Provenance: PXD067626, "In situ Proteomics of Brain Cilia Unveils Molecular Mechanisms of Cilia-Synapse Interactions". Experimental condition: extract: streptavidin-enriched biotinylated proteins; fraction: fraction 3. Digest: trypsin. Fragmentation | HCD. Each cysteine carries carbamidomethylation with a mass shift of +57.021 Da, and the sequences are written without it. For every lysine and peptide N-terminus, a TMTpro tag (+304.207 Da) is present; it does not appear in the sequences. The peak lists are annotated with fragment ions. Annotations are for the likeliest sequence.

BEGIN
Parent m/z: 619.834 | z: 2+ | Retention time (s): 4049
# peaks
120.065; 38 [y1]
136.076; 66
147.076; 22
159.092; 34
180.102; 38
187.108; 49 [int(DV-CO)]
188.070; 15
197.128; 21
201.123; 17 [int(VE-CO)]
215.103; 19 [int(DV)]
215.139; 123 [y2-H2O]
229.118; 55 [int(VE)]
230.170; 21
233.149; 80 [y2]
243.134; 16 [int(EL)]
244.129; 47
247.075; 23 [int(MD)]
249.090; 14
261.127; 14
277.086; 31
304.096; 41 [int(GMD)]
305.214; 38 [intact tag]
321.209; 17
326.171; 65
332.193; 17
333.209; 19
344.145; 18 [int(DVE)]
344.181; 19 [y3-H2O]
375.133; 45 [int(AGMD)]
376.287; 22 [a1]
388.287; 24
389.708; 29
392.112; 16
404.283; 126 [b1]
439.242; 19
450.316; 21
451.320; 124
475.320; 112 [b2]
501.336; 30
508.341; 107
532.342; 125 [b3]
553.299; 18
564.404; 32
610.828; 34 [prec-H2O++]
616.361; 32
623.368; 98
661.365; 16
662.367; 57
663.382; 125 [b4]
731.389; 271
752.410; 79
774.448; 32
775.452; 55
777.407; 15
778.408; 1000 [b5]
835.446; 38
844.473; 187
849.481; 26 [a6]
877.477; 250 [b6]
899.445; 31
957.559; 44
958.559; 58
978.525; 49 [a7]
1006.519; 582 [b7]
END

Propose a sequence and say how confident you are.
VAGMDVELT
Conf.: firm
Could also be: -

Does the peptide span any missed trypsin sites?
Zero missed sites.

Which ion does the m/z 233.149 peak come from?
m/z 233.149 is y2: the last 2 residues (LT), charge 1+.

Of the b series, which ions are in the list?
b1, b2, b3, b4, b5, b6 and b7.

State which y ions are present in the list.
y1 and y2.